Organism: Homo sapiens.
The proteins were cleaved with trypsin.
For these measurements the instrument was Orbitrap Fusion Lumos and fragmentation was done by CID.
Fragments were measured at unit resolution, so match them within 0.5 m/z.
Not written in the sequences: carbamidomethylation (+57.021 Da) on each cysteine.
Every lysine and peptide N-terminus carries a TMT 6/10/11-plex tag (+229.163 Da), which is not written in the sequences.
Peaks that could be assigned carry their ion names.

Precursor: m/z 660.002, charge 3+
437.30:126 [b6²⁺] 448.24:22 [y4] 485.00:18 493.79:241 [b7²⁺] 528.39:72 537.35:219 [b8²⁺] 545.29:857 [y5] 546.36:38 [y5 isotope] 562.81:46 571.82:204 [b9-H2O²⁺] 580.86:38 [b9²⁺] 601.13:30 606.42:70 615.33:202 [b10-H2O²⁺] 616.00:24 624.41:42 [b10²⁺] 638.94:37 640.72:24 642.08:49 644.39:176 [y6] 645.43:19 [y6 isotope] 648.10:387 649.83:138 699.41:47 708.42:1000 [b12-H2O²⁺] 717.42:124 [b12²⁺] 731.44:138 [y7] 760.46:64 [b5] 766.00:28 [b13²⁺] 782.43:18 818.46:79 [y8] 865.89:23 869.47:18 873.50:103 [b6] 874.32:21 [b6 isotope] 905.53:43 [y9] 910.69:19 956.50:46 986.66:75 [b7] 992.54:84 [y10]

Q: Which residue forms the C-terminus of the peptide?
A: Arginine, symbol R.

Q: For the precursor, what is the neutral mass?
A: By the relation M = (m/z − 1.00728) × 3, M is 1976.984 Da.

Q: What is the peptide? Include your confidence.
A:
- ASEENLLSSSSVPSADR, probability 99%

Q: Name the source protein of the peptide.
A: Eukaryotic translation initiation factor 4E transporter (EIF4ENIF1, Q9NRA8), residues 733 to 749.